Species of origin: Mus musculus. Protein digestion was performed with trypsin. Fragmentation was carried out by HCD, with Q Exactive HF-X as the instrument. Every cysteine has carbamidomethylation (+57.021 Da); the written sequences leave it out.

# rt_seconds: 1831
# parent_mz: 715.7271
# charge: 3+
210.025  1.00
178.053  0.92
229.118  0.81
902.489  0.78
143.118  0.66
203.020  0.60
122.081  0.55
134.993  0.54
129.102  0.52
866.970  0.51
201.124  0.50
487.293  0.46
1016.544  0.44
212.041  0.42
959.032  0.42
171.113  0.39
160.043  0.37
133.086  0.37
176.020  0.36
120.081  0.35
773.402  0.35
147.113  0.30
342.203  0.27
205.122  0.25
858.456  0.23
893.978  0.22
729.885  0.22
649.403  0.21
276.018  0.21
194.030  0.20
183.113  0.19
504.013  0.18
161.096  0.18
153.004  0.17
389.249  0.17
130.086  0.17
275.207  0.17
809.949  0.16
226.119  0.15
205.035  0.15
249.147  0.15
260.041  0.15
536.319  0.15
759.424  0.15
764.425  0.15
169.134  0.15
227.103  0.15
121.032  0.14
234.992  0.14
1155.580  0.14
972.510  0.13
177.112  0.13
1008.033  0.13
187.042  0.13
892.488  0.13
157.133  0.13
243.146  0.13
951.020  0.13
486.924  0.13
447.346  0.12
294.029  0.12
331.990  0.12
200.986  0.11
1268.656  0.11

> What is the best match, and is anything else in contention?
IDIANTLREQVQDLFNKK
Confidence: 99%

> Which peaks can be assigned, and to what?
y1 at 147.113, y2 at 275.207, y3 at 389.249, y4 at 536.319, y5 at 649.403, y6 at 764.425, y7 at 892.488, y12 2+ at 759.424, y13 2+ at 809.949, y14 2+ at 866.970, y15 2+ at 902.489, y16 2+ at 959.032, y17 2+ at 1016.544, b2 at 229.118, b3 at 342.203, y1-H2O at 129.102, y1-NH3 at 130.086, y14-NH3 2+ at 858.456, y15-NH3 2+ at 893.978, y17-NH3 2+ at 1008.033, a2 at 201.124, imm F at 120.081

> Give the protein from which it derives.
General transcription factor II-I repeat domain-containing protein 1 (Gtf2ird1, Q9JI57), residues 684 to 701; the same sequence is also encoded elsewhere (other genes: 1).